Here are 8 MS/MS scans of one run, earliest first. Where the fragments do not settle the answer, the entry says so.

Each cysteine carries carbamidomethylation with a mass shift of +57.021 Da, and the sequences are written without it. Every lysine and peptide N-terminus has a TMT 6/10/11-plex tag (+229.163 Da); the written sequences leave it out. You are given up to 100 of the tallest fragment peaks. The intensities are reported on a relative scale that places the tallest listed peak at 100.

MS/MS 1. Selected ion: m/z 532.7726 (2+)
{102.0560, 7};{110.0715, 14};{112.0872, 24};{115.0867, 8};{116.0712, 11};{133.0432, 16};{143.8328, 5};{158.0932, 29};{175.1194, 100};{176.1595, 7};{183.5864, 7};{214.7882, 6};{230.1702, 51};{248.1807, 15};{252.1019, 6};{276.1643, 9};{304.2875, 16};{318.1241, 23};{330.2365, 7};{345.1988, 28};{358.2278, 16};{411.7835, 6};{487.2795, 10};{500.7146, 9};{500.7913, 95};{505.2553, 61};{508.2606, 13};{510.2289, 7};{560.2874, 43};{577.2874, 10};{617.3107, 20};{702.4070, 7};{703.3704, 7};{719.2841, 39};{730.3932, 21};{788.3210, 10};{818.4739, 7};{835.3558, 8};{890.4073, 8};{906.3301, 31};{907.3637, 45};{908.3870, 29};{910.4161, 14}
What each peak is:
* 175.1194 = y1 +R
* 505.2553 = y4 +GLC
* 358.2278 = b1 +Q
* 560.2874 = b3 +SD
* 617.3107 = b4 +G
* 730.3932 = b5 +L
* 158.0932 = y1-NH3
* 318.1241 = y2-NH3
* 330.2365 = a1
* 112.0872 = immonium R-NH3
* 133.0432 = immonium C(cam)
* 230.1702 = whole tag
Best match: QSDGLCR (prob. 65%)

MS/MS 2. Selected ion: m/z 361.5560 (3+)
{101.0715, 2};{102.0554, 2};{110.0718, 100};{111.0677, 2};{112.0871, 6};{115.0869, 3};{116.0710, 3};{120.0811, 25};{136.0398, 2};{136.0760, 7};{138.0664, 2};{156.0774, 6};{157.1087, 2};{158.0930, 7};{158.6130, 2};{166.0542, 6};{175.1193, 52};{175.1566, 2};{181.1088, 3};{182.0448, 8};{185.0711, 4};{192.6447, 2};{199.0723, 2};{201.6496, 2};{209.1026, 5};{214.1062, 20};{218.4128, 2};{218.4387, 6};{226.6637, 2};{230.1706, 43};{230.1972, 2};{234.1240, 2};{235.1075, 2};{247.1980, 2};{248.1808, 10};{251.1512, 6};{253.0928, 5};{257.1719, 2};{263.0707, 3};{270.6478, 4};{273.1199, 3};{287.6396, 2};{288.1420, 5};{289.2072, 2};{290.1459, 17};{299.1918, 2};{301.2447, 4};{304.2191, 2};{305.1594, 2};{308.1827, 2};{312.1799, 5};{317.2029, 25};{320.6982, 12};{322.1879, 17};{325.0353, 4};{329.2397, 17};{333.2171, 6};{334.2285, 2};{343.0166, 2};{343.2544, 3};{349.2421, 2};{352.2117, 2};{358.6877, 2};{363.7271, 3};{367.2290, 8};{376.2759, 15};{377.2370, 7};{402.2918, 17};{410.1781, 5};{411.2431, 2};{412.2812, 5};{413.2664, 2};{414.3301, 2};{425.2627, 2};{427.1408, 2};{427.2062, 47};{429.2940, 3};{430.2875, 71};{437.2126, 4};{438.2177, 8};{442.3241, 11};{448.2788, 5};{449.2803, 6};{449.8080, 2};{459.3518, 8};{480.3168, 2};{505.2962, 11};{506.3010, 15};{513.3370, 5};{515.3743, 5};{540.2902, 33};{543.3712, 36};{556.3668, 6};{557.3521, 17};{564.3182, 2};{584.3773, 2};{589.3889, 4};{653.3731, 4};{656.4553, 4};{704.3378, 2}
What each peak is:
* 175.1193 = y1 +R
* 290.1459 = y2 +D
* 427.2062 = y3 +H
* 214.1062 = y3^2
* 540.2902 = y4 +L
* 270.6478 = y4^2
* 653.3731 = y5 +I
* 430.2875 = b2 +TV
* 543.3712 = b3 +I
* 656.4553 = b4 +L
* 157.1087 = y1-H2O
* 158.0930 = y1-NH3
* 273.1199 = y2-NH3
* 410.1781 = y3-NH3
* 402.2918 = a2
* 515.3743 = a3
* 251.1512 = int(LH)
* 253.0928 = int(HD)
* 110.0718 = immonium H
* 112.0871 = immonium R-NH3
* 230.1706 = whole tag
Best match: TVILHDR (prob. 70%)

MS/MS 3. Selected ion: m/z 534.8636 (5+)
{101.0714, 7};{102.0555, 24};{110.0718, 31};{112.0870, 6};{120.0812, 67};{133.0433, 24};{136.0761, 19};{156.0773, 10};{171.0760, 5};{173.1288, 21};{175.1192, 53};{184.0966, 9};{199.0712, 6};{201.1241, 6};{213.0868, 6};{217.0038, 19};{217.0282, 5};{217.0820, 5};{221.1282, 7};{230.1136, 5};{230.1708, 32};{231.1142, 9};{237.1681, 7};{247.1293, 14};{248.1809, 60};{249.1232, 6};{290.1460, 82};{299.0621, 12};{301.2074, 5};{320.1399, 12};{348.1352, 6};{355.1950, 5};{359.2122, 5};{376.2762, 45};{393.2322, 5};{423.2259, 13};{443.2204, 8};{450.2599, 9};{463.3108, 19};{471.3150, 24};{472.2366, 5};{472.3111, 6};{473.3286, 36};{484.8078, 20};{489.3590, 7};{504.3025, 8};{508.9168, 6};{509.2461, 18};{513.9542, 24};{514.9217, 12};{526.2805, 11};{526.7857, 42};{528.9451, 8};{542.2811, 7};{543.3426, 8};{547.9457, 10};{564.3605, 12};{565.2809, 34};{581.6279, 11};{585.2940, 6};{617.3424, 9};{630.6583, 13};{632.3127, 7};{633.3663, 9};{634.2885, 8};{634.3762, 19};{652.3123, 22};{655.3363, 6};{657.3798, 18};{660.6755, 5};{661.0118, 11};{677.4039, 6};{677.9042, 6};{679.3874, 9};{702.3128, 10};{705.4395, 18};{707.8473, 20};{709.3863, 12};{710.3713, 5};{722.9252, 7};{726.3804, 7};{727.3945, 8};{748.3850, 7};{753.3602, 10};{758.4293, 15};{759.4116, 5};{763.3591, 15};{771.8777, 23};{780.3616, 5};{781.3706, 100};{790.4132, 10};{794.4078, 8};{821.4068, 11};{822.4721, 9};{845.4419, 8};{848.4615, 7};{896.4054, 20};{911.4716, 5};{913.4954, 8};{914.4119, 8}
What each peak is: nothing assigned
Best match: no reliable match

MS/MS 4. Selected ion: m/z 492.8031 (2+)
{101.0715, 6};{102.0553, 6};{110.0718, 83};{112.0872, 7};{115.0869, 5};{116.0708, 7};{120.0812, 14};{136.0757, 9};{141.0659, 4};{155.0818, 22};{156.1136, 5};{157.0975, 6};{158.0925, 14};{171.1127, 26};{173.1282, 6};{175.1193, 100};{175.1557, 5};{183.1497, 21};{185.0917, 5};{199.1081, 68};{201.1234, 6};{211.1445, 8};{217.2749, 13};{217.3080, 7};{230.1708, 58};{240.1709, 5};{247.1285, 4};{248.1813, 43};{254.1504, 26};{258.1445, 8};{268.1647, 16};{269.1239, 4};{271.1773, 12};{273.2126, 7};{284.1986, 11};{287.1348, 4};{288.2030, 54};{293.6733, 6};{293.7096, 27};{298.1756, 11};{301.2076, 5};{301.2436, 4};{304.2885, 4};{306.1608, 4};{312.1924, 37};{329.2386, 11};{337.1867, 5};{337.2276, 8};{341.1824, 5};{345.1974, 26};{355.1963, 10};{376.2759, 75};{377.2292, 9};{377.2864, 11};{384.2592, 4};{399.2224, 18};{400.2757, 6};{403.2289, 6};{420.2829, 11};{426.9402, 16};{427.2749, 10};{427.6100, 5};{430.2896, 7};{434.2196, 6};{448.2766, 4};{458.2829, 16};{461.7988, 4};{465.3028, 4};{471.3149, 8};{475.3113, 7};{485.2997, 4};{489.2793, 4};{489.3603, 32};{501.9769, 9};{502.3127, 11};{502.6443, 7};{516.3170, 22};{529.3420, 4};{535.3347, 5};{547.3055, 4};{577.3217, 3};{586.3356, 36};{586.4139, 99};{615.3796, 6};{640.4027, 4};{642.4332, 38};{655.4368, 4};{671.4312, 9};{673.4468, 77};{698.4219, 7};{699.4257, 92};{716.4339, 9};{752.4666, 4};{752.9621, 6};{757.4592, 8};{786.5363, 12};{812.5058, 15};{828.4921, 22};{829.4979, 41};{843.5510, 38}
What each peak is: nothing assigned
Best match: not identified

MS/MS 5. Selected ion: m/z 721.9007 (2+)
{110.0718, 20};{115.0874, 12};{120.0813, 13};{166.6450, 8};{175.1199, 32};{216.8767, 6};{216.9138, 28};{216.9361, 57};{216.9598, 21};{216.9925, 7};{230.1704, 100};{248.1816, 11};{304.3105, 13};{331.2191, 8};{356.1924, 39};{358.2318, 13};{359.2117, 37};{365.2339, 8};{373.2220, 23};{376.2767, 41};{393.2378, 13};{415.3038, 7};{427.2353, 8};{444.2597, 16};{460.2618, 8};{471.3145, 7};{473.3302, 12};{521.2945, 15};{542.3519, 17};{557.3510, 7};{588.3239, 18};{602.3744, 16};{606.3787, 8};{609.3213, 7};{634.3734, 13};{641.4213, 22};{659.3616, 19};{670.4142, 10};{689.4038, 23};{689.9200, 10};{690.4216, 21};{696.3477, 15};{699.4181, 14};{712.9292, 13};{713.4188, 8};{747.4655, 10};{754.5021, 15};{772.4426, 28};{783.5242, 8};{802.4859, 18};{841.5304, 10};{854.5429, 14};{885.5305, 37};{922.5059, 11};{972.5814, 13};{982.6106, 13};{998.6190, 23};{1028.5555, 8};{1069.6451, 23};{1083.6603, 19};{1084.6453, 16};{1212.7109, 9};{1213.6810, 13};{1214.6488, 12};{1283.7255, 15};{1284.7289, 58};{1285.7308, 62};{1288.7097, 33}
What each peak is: nothing assigned
Best match: none found

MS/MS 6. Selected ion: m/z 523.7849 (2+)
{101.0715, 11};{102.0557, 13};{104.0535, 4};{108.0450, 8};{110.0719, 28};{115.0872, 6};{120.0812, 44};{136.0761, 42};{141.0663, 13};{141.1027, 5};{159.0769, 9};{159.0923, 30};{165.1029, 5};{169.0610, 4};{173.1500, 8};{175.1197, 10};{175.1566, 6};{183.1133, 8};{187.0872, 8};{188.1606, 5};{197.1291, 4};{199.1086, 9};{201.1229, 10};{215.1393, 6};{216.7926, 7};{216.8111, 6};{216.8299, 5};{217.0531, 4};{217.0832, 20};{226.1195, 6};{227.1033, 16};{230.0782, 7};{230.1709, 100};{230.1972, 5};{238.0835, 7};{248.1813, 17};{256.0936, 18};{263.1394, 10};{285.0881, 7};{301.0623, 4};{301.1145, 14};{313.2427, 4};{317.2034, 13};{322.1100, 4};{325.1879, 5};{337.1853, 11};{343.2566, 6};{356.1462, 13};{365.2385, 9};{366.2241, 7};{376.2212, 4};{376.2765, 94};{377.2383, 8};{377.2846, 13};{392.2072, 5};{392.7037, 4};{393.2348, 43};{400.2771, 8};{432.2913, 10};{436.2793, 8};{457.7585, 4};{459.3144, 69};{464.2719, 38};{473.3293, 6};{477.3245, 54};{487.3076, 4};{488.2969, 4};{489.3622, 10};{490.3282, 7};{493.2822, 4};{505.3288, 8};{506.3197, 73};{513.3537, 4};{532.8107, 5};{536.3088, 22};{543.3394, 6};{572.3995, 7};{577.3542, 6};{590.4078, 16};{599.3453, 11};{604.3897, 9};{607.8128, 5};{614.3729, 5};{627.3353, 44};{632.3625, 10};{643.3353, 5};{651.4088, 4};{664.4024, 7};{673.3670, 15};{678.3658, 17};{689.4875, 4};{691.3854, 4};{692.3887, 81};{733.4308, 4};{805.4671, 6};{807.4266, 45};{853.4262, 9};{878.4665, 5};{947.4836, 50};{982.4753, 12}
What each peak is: nothing assigned
Best match: unknown

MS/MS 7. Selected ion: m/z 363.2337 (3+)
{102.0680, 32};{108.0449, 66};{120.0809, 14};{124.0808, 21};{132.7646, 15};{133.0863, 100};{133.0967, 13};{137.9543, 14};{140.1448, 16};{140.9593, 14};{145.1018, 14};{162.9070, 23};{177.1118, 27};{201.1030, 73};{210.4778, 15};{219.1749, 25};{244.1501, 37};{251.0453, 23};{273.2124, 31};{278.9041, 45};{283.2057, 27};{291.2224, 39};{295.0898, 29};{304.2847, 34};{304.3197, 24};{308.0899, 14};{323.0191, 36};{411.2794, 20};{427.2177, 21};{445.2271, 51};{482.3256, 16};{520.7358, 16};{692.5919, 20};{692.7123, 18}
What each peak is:
* 273.2124 = a1
Best match: AWLRSIL (prob. 30%) or AWLRSLL (prob. 15%)
Leucine and isoleucine cannot be told apart here.

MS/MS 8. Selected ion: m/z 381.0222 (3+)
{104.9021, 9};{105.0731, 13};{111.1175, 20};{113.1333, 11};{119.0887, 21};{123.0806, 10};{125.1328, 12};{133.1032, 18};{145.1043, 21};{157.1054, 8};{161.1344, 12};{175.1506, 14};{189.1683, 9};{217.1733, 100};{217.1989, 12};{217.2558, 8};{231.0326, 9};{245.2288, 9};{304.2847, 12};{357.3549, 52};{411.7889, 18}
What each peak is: nothing assigned
Best match: not identified

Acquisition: The sample was taken from Rattus norvegicus. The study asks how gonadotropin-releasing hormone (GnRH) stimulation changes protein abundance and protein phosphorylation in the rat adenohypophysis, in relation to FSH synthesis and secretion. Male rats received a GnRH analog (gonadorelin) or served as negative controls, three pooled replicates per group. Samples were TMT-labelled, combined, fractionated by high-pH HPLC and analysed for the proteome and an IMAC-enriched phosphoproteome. The sample: material: adenohypophysis; multiplexed conditions: negative control and GnRH (gonadorelin) treated. Digestion of the proteins employed trypsin. The mass spectrometer used was Q Exactive HF, with HCD as the fragmentation method.